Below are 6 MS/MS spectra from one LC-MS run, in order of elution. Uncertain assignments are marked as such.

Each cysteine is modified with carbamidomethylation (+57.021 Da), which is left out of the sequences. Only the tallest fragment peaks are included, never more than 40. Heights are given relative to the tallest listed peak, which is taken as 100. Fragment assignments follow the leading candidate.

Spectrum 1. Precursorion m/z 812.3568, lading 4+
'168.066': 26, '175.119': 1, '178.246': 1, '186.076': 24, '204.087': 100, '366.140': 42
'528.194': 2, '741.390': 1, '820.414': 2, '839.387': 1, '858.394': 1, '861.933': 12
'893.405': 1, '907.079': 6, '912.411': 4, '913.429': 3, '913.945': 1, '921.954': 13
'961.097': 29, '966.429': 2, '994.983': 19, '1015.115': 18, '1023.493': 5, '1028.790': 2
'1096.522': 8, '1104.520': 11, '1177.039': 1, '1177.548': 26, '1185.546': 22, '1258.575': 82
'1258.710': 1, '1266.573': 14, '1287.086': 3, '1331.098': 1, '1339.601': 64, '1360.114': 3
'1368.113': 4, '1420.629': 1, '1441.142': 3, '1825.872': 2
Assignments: no assignments
Best hit: unassigned

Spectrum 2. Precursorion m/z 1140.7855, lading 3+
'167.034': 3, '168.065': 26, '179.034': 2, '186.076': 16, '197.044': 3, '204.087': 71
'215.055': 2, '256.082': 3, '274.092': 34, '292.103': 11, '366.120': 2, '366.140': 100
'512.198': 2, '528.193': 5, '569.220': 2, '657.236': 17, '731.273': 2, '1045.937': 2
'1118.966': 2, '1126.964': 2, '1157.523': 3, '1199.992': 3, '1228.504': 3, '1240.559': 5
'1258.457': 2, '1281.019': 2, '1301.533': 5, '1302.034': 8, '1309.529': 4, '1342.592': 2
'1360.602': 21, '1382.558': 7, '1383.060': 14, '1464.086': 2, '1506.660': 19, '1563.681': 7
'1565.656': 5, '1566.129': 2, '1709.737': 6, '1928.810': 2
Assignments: no assignments
Best hit: no reliable match

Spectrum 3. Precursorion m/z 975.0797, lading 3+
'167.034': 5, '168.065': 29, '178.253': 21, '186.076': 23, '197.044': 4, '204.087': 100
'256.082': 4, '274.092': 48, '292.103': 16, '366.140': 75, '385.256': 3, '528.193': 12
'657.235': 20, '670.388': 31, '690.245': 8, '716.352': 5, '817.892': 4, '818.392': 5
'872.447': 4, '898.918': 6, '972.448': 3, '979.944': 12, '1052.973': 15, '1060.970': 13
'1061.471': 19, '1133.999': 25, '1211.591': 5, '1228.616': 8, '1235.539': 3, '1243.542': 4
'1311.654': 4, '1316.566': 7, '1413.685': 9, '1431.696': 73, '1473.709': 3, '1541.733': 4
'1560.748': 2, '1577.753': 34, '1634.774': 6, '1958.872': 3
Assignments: [(385.256, "y3 +PLR"), (670.388, "y6 +PTS"), (872.447, "y8 +SD"), (168.065, "oxonium HexNAc-2H2O"), (186.076, "oxonium HexNAc-H2O"), (204.087, "oxonium HexNAc"), (274.092, "oxonium NeuAc-H2O"), (292.103, "oxonium NeuAc"), (366.140, "oxonium HexHexNAc"), (528.193, "oxonium Hex2HexNAc"), (657.235, "oxonium HexHexNAcNeuAc"), (716.352, "Y1(2+)"), (817.892, "Y2(2+)"), (898.918, "Y3(2+)"), (979.944, "Y4(2+)"), (1060.970, "Y5(2+)"), (1228.616, "Y0"), (1431.696, "Y1"), (1577.753, "Y1+Fuc"), (1634.774, "Y2"), (1958.872, "Y4"), (818.392, "Y2(2+) M+1"), (1061.471, "Y5(2+) M+1")]
Best hit: EN[Glycan:HexNAc3Hex4Fuc1NeuAc1]ISDPTSPLR
Estimated probability: 90%
Mods: an N-glycan of composition HexNAc3Hex4Fuc1NeuAc1 on N2 | Elemental formula: C116H191N19O67 | Order not fixed by the main ion series: E1-I3, S4-D5, P6-S8, P9-R11

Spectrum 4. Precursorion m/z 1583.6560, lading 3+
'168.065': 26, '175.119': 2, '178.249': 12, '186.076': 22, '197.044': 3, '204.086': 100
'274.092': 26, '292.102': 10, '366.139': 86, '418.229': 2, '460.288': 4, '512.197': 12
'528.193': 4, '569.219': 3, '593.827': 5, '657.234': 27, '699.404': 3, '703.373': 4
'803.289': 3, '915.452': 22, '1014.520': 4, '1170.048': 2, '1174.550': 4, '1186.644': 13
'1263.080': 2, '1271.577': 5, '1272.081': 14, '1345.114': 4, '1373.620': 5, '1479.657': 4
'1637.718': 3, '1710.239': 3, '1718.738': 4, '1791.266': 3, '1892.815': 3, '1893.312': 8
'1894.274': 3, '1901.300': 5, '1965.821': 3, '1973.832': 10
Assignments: [(175.119, "y1 +R"), (460.288, "y4 +TAI"), (703.373, "y6 +QD"), (915.452, "y8 +PD"), (1014.520, "y9 +V"), (1174.550, "y10 +C"), (1479.657, "y13 +SSM"), (168.065, "oxonium HexNAc-2H2O"), (186.076, "oxonium HexNAc-H2O"), (204.086, "oxonium HexNAc"), (274.092, "oxonium NeuAc-H2O"), (292.102, "oxonium NeuAc"), (366.139, "oxonium HexHexNAc"), (512.197, "oxonium HexHexNAcFuc"), (528.193, "oxonium Hex2HexNAc"), (657.234, "oxonium HexHexNAcNeuAc"), (1170.048, "Y0(2+)"), (1271.577, "Y1(2+)"), (1272.081, "Y1(2+) M+1")]
Best hit: GLTFQQNASSMCVPDQDTAIR plus an N-glycan near 2409 Da; its composition is open, taking the precursor as the M+1 isotope peak
Estimated probability: 90%

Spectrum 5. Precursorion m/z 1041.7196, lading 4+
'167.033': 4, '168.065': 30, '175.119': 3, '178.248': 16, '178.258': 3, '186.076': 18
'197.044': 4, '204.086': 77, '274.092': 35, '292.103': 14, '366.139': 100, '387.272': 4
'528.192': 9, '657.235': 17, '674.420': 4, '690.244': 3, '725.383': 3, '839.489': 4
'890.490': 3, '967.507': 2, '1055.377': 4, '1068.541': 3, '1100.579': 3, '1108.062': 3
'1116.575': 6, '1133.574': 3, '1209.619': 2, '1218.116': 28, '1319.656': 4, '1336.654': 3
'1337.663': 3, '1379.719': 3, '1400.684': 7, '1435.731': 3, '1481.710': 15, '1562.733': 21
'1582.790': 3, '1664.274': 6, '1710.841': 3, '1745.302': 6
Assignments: [(175.119, "y1 +R"), (387.272, "y3 +LV"), (674.420, "y6 +STV"), (890.490, "y8 +TD"), (1133.574, "y10 +NE"), (1379.719, "y12 +FV"), (725.383, "b7"), (168.065, "oxonium HexNAc-2H2O"), (186.076, "oxonium HexNAc-H2O"), (204.086, "oxonium HexNAc"), (366.139, "oxonium HexHexNAc"), (528.192, "oxonium Hex2HexNAc"), (1218.116, "Y1(2+)"), (1319.656, "Y2(2+)"), (1400.684, "Y3(2+)"), (1481.710, "Y4(2+)"), (1562.733, "Y5(2+)")]
Best hit: LDAPTNLQFVNETDSTVLVR plus an N-glycan near 1931 Da; its composition is open, taking the precursor as the M+1 isotope peak
Estimated probability: 90%

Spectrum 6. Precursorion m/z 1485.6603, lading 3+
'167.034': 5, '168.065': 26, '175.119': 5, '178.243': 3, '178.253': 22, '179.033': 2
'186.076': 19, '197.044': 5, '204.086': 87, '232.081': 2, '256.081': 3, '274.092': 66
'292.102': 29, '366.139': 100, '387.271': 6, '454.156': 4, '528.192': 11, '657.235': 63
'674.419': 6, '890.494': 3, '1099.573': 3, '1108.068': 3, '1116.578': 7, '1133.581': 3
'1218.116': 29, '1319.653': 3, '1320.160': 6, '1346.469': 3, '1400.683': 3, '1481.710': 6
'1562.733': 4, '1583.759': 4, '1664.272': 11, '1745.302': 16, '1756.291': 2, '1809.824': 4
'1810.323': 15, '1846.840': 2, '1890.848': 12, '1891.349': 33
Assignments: [(175.119, "y1 +R"), (387.271, "y3 +LV"), (674.419, "y6 +STV"), (890.494, "y8 +TD"), (1133.581, "y10 +NE"), (1099.573, "b10"), (168.065, "oxonium HexNAc-2H2O"), (186.076, "oxonium HexNAc-H2O"), (204.086, "oxonium HexNAc"), (366.139, "oxonium HexHexNAc"), (528.192, "oxonium Hex2HexNAc"), (1116.578, "Y0(2+)"), (1218.116, "Y1(2+)"), (1319.653, "Y2(2+)"), (1400.683, "Y3(2+)"), (1481.710, "Y4(2+)"), (1562.733, "Y5(2+)"), (1320.160, "Y2(2+) M+1")]
Best hit: LDAPTNLQFVNETDSTVLVR carrying about 2223 Da of N-glycan of unsettled composition
Estimated probability: 90%

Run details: The biological material was derived from Homo sapiens. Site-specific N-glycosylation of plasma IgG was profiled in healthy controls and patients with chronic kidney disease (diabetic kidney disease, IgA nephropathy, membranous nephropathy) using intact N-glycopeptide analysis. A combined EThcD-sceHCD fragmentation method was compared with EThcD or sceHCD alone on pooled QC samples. The sample: run type: pooled QC. The enzyme used for digestion was trypsin. Recorded with HCD fragmentation (instrument: Orbitrap Fusion Lumos).